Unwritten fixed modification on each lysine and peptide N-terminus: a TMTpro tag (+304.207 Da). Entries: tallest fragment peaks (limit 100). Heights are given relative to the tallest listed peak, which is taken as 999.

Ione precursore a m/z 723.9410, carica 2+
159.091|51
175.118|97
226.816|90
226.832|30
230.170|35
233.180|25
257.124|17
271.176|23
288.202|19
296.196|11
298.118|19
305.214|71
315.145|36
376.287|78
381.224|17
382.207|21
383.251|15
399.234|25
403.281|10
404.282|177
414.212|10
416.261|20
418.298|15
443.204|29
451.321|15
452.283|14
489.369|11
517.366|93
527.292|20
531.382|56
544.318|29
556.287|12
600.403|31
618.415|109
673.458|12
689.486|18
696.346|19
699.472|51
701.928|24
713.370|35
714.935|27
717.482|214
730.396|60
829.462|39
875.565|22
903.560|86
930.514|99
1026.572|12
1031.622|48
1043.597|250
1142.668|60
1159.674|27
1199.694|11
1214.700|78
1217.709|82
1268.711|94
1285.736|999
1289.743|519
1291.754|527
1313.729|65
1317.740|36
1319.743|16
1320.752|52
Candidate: VLTVWQQLR, very strong
Molecular formula: C61[13C]7H112N16[15N]2O16
Theoretical neutral mass: 1445.8679 Da
Error: -0.3 ppm
Bond coverage: 8 of 8
Observed mass: 1445.867 Da
Peak annotations:
159.091: immonium W
175.118: y1
271.176: y2-NH3
288.202: y2
305.214: tag ion
376.287: a1
399.234: y3-NH3
404.282: b1
414.212: VWQ internal
416.261: y3
443.204: WQQ internal
489.369: a2
517.366: b2
527.292: y4-NH3
544.318: y4
556.287: WQQL internal
600.403: b3-H2O
618.415: b3
689.486: a4
699.472: b4-H2O
713.370: y5-NH3
714.935: parent-H2O++
717.482: b4
730.396: y5
829.462: y6
875.565: a5
903.560: b5
930.514: y7
1026.572: y8-NH3
1031.622: b6
1043.597: y8
1159.674: b7

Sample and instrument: Proteolysis: trypsin. Acquisition instrument: Orbitrap Fusion Lumos.